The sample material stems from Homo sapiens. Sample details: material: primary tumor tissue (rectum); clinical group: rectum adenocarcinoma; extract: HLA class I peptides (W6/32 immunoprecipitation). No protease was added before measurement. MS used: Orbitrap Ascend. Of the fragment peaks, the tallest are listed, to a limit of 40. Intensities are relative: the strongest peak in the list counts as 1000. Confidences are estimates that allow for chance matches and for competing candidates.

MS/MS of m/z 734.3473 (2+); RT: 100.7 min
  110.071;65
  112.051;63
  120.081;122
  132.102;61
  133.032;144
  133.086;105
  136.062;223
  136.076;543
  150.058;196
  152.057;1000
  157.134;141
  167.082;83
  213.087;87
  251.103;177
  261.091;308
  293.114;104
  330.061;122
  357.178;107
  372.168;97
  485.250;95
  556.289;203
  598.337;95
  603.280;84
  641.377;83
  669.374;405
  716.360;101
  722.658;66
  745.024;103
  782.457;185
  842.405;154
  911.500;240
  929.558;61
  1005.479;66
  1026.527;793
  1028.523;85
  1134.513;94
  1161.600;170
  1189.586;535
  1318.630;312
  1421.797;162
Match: AIAYHLLEDYEM 0.99
Formula: C67H98N14O21S
Calculated mass: 1466.6752 Da
Mass error: +3.3 ppm
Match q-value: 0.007
Taxon: Homo sapiens
Observed mass: 1466.680 Da
Order not fixed by the main ion series: A1-H5
Annotated peaks: 110.07: imm. H, 136.08: imm. Y, 150.06: y1+, 157.13: a2+, 261.09: y2-H2O+, 293.11: int. YE, 372.17: int. AYH, 485.25: int. IAYH, 556.29: b5+, 641.38: a6+, 669.37: b6+, 782.46: b7+, 911.50: b8+, 1026.53: b9+, 1161.60: a10+, 1189.59: b10+, 1318.63: b11+